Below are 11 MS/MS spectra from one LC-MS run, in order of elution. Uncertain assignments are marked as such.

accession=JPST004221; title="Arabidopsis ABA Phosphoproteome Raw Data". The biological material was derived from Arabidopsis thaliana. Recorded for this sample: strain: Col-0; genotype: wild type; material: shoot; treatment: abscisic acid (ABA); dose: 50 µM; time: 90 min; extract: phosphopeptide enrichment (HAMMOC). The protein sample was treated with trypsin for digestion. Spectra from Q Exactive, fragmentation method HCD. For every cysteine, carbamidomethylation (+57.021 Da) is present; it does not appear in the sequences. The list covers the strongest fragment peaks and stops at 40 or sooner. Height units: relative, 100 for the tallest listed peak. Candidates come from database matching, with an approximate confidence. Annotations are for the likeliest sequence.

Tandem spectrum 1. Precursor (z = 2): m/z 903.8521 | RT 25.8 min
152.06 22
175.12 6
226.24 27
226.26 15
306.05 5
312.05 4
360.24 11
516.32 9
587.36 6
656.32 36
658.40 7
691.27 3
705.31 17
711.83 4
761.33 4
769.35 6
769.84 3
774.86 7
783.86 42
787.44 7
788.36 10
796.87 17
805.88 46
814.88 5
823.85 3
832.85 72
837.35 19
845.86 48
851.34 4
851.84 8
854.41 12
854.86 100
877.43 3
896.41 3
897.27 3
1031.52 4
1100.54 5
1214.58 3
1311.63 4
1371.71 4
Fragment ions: [(175.12, "y1+"), (360.24, "y3+"), (516.32, "y5+"), (587.36, "y6+"), (658.40, "y7+"), (787.44, "y8+"), (1031.52, "y10+"), (705.31, "y13++"), (769.84, "y14++"), (1100.54, "y11-H3PO4+"), (1214.58, "y12-H3PO4+"), (1311.63, "y13-H3PO4+"), (656.32, "y13-H3PO4++"), (854.86, "precursor-H3PO4++")]
Likeliest peptide: T[+79.9663]SEPNS[+79.9663]EDEAAGVGKR
Assignment confidence: 0.55
Alternatives: TS[+79.9663]EPNS[+79.9663]EDEAAGVGKR (prob. 0.45)
Positional isomers that this scan does not fully resolve.

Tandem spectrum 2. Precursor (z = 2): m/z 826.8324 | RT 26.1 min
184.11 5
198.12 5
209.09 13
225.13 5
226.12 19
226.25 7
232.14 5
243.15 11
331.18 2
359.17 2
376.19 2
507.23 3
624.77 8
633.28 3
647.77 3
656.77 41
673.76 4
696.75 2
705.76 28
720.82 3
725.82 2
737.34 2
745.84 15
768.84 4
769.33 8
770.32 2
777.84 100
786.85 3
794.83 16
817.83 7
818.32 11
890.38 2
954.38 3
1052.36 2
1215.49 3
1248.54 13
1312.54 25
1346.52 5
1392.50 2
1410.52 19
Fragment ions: [(232.14, "y2+"), (376.19, "y4+"), (507.23, "y5+"), (1052.36, "y10+"), (1410.52, "y14+"), (705.76, "y14++"), (243.15, "b2+"), (359.17, "y4-NH3+"), (633.28, "y7-H3PO4+"), (954.38, "y10-H3PO4+"), (1215.49, "y13-H3PO4+"), (1312.54, "y14-H3PO4+"), (1346.52, "y14-CH4SO+"), (1392.50, "y14-H2O+"), (656.77, "y14-H3PO4++"), (673.76, "y14-CH4SO++"), (696.75, "y14-H2O++"), (720.82, "y15-H3PO4++"), (225.13, "b2-H2O+"), (226.12, "b2-NH3+"), (777.84, "precursor-H3PO4++"), (794.83, "precursor-CH4SO++"), (817.83, "precursor-H2O++"), (818.32, "precursor-NH3++")]
Likeliest peptide: NKPGGFSSM[+15.9949]GS[+79.9663]MGSGR
Assignment confidence: 0.70
Alternatives: NKPGGFSS[+79.9663]M[+15.9949]GSMGSGR (prob. 0.15); NKPGGFS[+79.9663]SM[+15.9949]GSMGSGR (prob. 0.15)
Positional isomers that this scan does not fully resolve.

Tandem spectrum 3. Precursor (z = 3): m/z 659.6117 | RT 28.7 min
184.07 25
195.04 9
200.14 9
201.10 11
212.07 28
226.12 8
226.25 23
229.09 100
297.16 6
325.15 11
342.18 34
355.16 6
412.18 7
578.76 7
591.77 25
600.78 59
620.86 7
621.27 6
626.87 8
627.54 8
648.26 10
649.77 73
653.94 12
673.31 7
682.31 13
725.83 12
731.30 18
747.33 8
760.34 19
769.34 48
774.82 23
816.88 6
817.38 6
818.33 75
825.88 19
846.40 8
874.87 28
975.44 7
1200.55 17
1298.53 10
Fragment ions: [(1298.53, "y10+"), (649.77, "y10++"), (731.30, "y11++"), (774.82, "y12++"), (818.33, "y13++"), (874.87, "y14++"), (229.09, "b2+"), (342.18, "b3+"), (846.40, "y7-H3PO4+"), (975.44, "y8-H3PO4+"), (1200.55, "y10-H3PO4+"), (600.78, "y10-H3PO4++"), (682.31, "y11-H3PO4++"), (725.83, "y12-H3PO4++"), (769.34, "y13-H3PO4++"), (825.88, "y14-H3PO4++"), (212.07, "b2-NH3+"), (325.15, "b3-NH3+"), (412.18, "b4-NH3+"), (201.10, "a2+"), (653.94, "precursor-NH3+++"), (226.12, "PQ internal"), (355.16, "PQE internal")]
Likeliest peptide: NNISSYPQETS[+79.9663]DREEK
Assignment confidence: 0.70
Alternatives: NNISSYPQET[+79.9663]SDREEK (prob. 0.20)
Positional isomers that this scan does not fully resolve.

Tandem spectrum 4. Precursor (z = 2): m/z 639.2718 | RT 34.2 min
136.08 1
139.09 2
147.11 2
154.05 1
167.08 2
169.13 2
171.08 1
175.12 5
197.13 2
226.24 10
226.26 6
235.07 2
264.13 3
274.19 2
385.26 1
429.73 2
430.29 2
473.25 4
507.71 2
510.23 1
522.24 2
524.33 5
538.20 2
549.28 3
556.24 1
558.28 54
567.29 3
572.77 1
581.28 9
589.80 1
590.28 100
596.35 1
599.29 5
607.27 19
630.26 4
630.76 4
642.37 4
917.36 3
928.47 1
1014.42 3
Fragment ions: [(175.12, "y1+"), (274.19, "y2+"), (430.29, "y3+"), (642.37, "y5+"), (522.24, "y8++"), (235.07, "b2+"), (429.73, "y7-H3PO4++"), (473.25, "y8-H3PO4++"), (171.08, "b2-CH4SO+"), (538.20, "b5-H3PO4+"), (590.28, "precursor-H3PO4++"), (607.27, "precursor-CH4SO++"), (630.26, "precursor-H2O++"), (630.76, "precursor-NH3++")]
Likeliest peptide: SM[+15.9949]SFS[+79.9663]PDRVR
Assignment confidence: 0.98
Alternatives: n/a
Mods: oxidation on M2 and phosphorylation on S5
Precursor mass error: +1.5 ppm

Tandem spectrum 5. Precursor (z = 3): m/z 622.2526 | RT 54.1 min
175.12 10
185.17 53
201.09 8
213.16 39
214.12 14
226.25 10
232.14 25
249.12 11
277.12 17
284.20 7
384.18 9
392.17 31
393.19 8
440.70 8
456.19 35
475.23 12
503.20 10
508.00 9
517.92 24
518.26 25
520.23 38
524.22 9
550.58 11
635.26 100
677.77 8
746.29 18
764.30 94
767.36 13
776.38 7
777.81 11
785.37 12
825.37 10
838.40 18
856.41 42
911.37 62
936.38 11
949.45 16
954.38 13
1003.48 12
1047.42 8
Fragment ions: [(175.12, "y1+"), (232.14, "y2+"), (392.17, "y3+"), (520.23, "y4+"), (635.26, "y5+"), (764.30, "y6+"), (911.37, "y7+"), (456.19, "y7++"), (213.16, "b2+"), (284.20, "b3+"), (954.38, "b9+"), (503.20, "y4-NH3+"), (746.29, "y6-H2O+"), (677.77, "y12-H3PO4++"), (777.81, "y14-H3PO4++"), (785.37, "b8-H3PO4+"), (856.41, "b9-H3PO4+"), (936.38, "b9-H2O+"), (1003.48, "b10-H3PO4+"), (185.17, "a2+"), (201.09, "AE internal"), (249.12, "FE-CO internal"), (277.12, "FE internal")]
Likeliest peptide: VLAESES[+79.9663]SAFEDQCGR
Assignment confidence: 0.70
Alternatives: VLAES[+79.9663]ESSAFEDQCGR (prob. 0.25)
Positional isomers that this scan does not fully resolve.

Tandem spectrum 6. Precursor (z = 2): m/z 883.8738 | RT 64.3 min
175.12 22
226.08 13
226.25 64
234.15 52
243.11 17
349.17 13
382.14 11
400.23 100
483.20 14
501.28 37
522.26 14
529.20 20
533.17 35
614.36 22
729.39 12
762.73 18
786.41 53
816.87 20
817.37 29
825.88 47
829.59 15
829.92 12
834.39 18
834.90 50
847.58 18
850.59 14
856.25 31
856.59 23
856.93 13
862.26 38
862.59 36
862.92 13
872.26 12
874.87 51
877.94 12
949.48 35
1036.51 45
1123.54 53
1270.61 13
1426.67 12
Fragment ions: [(175.12, "y1+"), (400.23, "y3+"), (501.28, "y4+"), (614.36, "y5+"), (729.39, "y6+"), (786.41, "y7+"), (949.48, "y8+"), (1036.51, "y9+"), (1123.54, "y10+"), (1270.61, "y11+"), (243.11, "b2+"), (1426.67, "y13-H3PO4+"), (226.08, "b2-NH3+"), (874.87, "precursor-H2O++")]
Likeliest peptide: QNS[+79.9663]SFSSYGDLTPQR
Assignment confidence: 0.60
Alternatives: QNSS[+79.9663]FSSYGDLTPQR (prob. 0.40)
Positional isomers that this scan does not fully resolve.

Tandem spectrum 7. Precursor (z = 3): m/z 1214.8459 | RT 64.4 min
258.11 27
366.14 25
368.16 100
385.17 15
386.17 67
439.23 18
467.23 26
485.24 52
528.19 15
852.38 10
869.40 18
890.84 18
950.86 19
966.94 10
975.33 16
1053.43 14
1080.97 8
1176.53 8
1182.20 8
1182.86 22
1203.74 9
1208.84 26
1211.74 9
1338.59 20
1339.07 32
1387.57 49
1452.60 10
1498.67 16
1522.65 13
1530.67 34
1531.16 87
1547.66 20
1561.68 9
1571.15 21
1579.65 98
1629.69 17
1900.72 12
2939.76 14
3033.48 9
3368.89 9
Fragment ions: [(852.38, "y8+"), (1561.68, "y15+"), (966.94, "y18++"), (1080.97, "y20++"), (1387.57, "y25++"), (258.11, "b2+"), (386.17, "b3+"), (485.24, "b4+"), (869.40, "b8+"), (1530.67, "y29-H3PO4++"), (368.16, "b3-H2O+"), (467.23, "b4-H2O+"), (1208.84, "precursor-H2O+++"), (385.17, "PSAE internal"), (1531.16, "y29-H3PO4++ isotope")]
Likeliest peptide: EQQVPSAEPGEYS[+79.9663]PMPHHSSLSTSM[+15.9949]GPSSYEGR
Assignment confidence: 0.85
Alternatives: n/a
Mods: phosphorylation on S13 and oxidation on M25
Precursor mass error: +2.3 ppm

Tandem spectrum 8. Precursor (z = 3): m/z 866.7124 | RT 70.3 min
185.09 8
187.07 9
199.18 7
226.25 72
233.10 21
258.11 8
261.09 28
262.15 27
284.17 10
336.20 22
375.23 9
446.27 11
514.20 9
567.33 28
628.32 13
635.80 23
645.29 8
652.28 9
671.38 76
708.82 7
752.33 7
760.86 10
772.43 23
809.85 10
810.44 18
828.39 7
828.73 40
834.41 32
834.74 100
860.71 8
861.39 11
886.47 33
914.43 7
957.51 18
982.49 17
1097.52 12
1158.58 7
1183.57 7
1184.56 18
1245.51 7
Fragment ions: [(262.15, "y2+"), (375.23, "y3+"), (446.27, "y4+"), (671.38, "y6+"), (336.20, "y6++"), (772.43, "y7+"), (886.47, "y8+"), (957.51, "y9+"), (1158.58, "y11+"), (628.32, "y12++"), (261.09, "b2+"), (645.29, "b6+"), (514.20, "b5-H2O+"), (1245.51, "b13-H3PO4+"), (233.10, "a2+"), (860.71, "precursor-H2O+++"), (185.09, "PS internal")]
Likeliest peptide: EMVDGIDNSGTGS[+79.9663]PSNANTPQALSR
Assignment confidence: 0.50
Alternatives: EMVDGIDNS[+79.9663]GTGSPSNANTPQALSR (prob. 0.25); EMVDGIDNSGT[+79.9663]GSPSNANTPQALSR (prob. 0.10)
Positional isomers that this scan does not fully resolve.

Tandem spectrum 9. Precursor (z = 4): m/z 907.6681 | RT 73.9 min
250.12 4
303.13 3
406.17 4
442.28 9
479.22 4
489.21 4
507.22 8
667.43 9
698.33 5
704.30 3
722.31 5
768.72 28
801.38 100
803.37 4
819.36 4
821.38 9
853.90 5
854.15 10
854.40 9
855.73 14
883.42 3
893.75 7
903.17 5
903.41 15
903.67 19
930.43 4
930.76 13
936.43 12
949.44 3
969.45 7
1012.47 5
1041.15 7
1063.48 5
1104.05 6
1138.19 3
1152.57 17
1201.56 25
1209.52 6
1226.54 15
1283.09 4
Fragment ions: [(442.28, "y4+"), (667.43, "y6+"), (698.33, "y19+++"), (1201.56, "y22++"), (801.38, "y22+++"), (1283.09, "y23++"), (855.73, "y23+++"), (893.75, "y24+++"), (936.43, "y25+++"), (969.45, "y26+++"), (1041.15, "y28+++"), (1138.19, "y31+++"), (853.90, "y31++++"), (303.13, "b3+"), (507.22, "b5+"), (722.31, "b7+"), (821.38, "b8+"), (949.44, "b9+"), (1063.48, "b10+"), (1226.54, "b11+"), (1104.05, "y21-H3PO4++"), (1152.57, "y22-H3PO4++"), (489.21, "b5-H2O+"), (704.30, "b7-H2O+"), (803.37, "b8-H2O+"), (1209.52, "b11-NH3+"), (479.22, "a5+"), (903.17, "precursor-H2O++++"), (903.41, "precursor-NH3++++"), (406.17, "QNY internal"), (854.15, "y31++++ isotope"), (854.40, "y31++++ 2nd isotope"), (903.67, "precursor-NH3++++ isotope")]
Likeliest peptide: SQSGFSQVQNYPPDSDNSRPPGFETAS[+79.9663]PKPGIR
Assignment confidence: 0.70
Alternatives: SQSGFSQVQNYPPDS[+79.9663]DNSRPPGFETASPKPGIR (prob. 0.05); SQSGFSQVQNYPPDSDNSRPPGFET[+79.9663]ASPKPGIR (prob. 0.05); SQSGFSQVQNYPPDSDNS[+79.9663]RPPGFETASPKPGIR (prob. 0.05)
Positional isomers that this scan does not fully resolve.

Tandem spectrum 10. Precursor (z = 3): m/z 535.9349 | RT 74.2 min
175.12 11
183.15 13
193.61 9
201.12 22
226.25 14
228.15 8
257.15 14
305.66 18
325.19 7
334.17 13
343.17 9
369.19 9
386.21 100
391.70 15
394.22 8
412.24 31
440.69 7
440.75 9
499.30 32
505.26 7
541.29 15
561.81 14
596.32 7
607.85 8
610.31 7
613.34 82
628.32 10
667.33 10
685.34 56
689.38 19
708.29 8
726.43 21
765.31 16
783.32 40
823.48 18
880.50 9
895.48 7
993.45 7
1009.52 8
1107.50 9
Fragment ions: [(175.12, "y1+"), (386.21, "y3+"), (193.61, "y3++"), (499.30, "y4+"), (613.34, "y5+"), (726.43, "y6+"), (823.48, "y7+"), (412.24, "y7++"), (880.50, "y8+"), (440.75, "y8++"), (228.15, "b2+"), (783.32, "b7+"), (440.69, "b8++"), (993.45, "b9+"), (1107.50, "b10+"), (369.19, "y3-NH3+"), (596.32, "y5-NH3+"), (394.22, "b4-H3PO4+"), (541.29, "b5-H3PO4+"), (628.32, "b6-H3PO4+"), (708.29, "b6-H2O+"), (685.34, "b7-H3PO4+"), (765.31, "b7-H2O+"), (343.17, "b7-H3PO4++"), (391.70, "b8-H3PO4++"), (895.48, "b9-H3PO4+"), (1009.52, "b10-H3PO4+"), (505.26, "b10-H3PO4++"), (561.81, "b11-H3PO4++"), (325.19, "PLN internal")]
Likeliest peptide: RAPS[+79.9663]FSGPLNLPNR
Assignment confidence: 0.99
Alternatives: n/a
Mods: phosphorylation on S4
Precursor mass error: +0.3 ppm

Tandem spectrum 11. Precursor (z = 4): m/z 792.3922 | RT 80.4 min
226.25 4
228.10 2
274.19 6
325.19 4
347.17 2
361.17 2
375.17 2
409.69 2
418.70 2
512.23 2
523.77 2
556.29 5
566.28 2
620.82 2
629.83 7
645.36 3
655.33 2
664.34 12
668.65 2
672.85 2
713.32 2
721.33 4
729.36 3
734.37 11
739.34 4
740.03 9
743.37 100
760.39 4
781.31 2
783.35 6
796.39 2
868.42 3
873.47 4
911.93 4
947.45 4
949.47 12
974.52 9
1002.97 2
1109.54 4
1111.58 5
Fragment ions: [(781.31, "y7+"), (796.39, "y15++"), (868.42, "y17++"), (911.93, "y18++"), (947.45, "y19++"), (1109.54, "y22++"), (740.03, "y22+++"), (739.34, "b8+"), (418.70, "b9++"), (949.47, "b10+"), (523.77, "b11++"), (672.85, "b14++"), (1002.97, "y20-NH3++"), (721.33, "b8-H2O+"), (361.17, "b8-H2O++"), (409.69, "b9-H2O++"), (664.34, "b14-NH3++"), (325.19, "PVQ internal")]
Likeliest peptide: HDAIASGSPLPVQASGSPLSVQASKPADSS[+79.9663]PK
Assignment confidence: 0.70
Alternatives: HDAIASGSPLPVQASGSPLSVQASKPADS[+79.9663]SPK (prob. 0.20)
Positional isomers that this scan does not fully resolve.